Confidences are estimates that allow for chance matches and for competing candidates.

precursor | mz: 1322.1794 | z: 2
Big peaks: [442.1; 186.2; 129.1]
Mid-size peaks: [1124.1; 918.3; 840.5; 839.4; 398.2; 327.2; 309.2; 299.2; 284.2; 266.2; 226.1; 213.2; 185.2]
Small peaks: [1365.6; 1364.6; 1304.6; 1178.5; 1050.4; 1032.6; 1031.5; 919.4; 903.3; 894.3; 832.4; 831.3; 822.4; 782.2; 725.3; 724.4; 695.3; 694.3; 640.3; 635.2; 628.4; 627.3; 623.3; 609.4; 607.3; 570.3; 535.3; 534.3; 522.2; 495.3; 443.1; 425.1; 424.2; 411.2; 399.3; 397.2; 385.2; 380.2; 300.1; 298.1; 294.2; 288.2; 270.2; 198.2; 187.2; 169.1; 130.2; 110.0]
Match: VLGKPQTDPTLEWFLSHC(+57.02)HIHK (very high, 99%)
Mods: carbamidomethylation on C18 | Calculated monoisotopic mass: 2642.3428 Da | Error: +0.6 ppm | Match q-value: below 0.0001 | Order not shown by the fragments: V1-L2, P9-E12, H21-K22
Fragment annotation:
110.0: Imm-H
129.1: y1-H2O+
185.2: a2+
213.2: b2+
266.2: y2-H2O+
270.2: b3+
284.2: y2+
397.2: y3+
398.2: b4+
399.3: b4+ M+1
495.3: b5+
534.3: y4+
535.3: y4+ M+1
623.3: b6+
694.3: y5+
695.3: y5+ M+1
724.4: b7+
822.4: b8-NH3+
831.3: y6+
832.4: y6+ M+1
839.4: b8+
840.5: b8+ M+1
918.3: y7+
1031.5: y8+
1032.6: y8+ M+1
1178.5: y9+
1364.6: y10+

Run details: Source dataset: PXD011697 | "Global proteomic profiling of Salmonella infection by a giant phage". The sample was obtained from Salmonella phage SPN3US. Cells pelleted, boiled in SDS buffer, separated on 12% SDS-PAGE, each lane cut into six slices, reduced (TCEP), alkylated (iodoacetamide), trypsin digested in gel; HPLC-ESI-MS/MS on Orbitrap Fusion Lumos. The sample: material: cells; medium: M9CA medium with glucose. enzyme=trypsin. Acquisition instrument: Orbitrap Fusion Lumos. Fragment tolerance: 0.5 m/z.